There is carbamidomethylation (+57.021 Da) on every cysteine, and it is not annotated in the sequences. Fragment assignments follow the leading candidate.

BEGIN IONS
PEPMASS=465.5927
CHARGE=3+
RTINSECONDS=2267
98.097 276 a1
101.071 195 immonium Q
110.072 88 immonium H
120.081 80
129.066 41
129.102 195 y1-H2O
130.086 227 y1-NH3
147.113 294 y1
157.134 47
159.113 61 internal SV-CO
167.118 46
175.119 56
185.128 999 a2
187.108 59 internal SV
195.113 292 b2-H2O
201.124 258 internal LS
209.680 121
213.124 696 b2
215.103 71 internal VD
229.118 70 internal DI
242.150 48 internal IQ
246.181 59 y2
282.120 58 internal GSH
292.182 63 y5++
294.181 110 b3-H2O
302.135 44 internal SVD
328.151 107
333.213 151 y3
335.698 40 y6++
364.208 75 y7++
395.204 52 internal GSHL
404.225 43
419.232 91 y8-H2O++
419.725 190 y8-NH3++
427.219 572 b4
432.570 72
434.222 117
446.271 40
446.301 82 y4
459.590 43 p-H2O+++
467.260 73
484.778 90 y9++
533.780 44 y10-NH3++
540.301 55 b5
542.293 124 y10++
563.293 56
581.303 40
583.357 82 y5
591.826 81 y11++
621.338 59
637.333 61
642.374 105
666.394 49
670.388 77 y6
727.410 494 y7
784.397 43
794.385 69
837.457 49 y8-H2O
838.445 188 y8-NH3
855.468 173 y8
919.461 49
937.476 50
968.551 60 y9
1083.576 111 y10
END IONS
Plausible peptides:
1. (+26.02)-VSVDIQGSHLSVK, 0.85
Modified residues: an acetaldehyde adduct on the N-terminus
Intensity explained: 83%
Backbone bonds with an ion: 11 of 12
Protein match: Large ribosomal subunit protein uL6 (rplF, P73306)
Position in protein: 15-27
Protein's organism: Synechocystis sp.
Observed mass: 1393.756 Da
Order not shown by the fragments: V1-S2

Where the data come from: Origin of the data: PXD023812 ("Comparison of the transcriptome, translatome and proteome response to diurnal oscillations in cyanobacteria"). The sample was taken from Synechocystis sp. PCC 6803 substr. GT-I. Proteins were cut into peptides with trypsin. Tandem mass spectra were obtained on Q Exactive HF by means of HCD fragmentation.